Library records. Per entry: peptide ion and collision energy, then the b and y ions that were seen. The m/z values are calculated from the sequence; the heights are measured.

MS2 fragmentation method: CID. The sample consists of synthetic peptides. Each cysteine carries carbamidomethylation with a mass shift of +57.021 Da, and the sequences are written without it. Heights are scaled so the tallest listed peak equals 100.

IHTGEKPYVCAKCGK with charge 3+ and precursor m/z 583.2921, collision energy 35
251.15	40	b2
352.20	6	b3
362.17	2	y6²⁺
364.16	4	y3
411.70	2	y7²⁺
492.26	4	y4
538.26	4	b5
541.76	12	y9²⁺
563.30	19	y5
605.81	13	y10²⁺
670.33	2	y11²⁺
698.84	29	y12²⁺
723.33	12	y6
749.36	100	y13²⁺
772.87	2	b13²⁺
801.38	13	b14²⁺
822.40	4	y7
1082.51	10	y9

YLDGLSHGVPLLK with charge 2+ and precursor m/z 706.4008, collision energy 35
260.20	7	y2
277.15	5	b2
373.28	2	y3
382.24	4	y7²⁺
392.18	5	b3
425.76	3	y8²⁺
449.20	5	b4
470.33	88	y4
471.74	9	b9²⁺
482.30	2	y9²⁺
510.81	40	y10²⁺
520.26	3	b10²⁺
562.29	9	b5
568.33	41	y11²⁺
569.40	7	y5
576.81	3	b11²⁺
624.87	14	y12²⁺
626.42	35	y6
633.35	3	b12²⁺
649.32	5	b6
763.48	29	y7
786.38	13	b7
843.40	6	b8
850.51	52	y8
942.47	100	b9
963.60	6	y9
1020.62	14	y10
1039.52	2	b10
1135.65	23	y11
1152.60	19	b11
1265.69	27	b12

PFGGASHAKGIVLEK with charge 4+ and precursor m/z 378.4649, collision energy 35
147.11	8	y1
195.12	3	y3²⁺
245.13	20	b2
276.16	6	y2
302.15	2	b3
304.16	2	b10³⁺
327.65	6	b7²⁺
329.71	1	y6²⁺
332.21	69	y9³⁺
341.85	13	b11³⁺
361.22	8	y10³⁺
363.17	3	b8²⁺
384.90	4	y11³⁺
389.24	34	y3
393.76	3	y7²⁺
403.90	13	y12³⁺
412.57	6	b13³⁺
422.91	100	y13³⁺
427.22	7	b9²⁺
429.28	19	y8²⁺
430.21	5	b5
455.73	24	b10²⁺
471.93	87	y14³⁺
488.31	25	y4
497.81	26	y9²⁺
512.27	12	b11²⁺
517.24	3	b6
541.32	8	y10²⁺
561.81	13	b12²⁺
576.84	11	y11²⁺
601.39	1	y5
605.35	16	y12²⁺
618.35	8	b13²⁺
633.86	43	y13²⁺
658.41	6	y6
725.34	1	b8